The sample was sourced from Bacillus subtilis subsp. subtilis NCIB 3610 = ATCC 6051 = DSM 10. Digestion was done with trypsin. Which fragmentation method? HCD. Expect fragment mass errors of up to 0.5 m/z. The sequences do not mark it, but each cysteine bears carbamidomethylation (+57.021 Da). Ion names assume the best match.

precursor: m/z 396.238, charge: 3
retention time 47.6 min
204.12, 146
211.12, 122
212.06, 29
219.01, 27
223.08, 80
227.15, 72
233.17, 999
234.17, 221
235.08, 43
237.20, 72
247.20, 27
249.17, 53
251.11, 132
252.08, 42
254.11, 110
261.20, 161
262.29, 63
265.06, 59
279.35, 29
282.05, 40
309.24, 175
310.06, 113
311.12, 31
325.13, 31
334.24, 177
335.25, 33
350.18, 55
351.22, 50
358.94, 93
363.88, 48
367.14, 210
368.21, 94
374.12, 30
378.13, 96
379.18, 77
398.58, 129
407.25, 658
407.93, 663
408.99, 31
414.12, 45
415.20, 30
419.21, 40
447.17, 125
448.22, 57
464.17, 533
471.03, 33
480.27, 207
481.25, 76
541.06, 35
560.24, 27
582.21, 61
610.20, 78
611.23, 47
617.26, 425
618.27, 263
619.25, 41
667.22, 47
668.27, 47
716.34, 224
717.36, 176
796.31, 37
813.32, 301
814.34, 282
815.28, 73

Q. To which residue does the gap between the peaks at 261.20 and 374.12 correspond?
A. The difference is 112.92, which corresponds to leucine or isoleucine (L/I), residue mass 113.08.

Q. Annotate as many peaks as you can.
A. 204.12 is y2+ | 233.17 is a2+ | 261.20 is b2+ | 309.24 is y5++ | 358.94 is y6++ | 367.14 is y3+ | 374.12 is b3+ | 407.25 is y7++ | 464.17 is y8++ | 480.27 is y4+ | 481.25 is y4+ isotope | 617.26 is y5+ | 716.34 is y6+ | 813.32 is y7+

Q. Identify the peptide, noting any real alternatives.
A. FILPVHLYGK (confident)

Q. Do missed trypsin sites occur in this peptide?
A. None.

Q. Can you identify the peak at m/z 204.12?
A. The peak at m/z 204.12 belongs to y2+, i.e. the last 2 residues (GK), charge 1+.

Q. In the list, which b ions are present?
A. b2 and b3.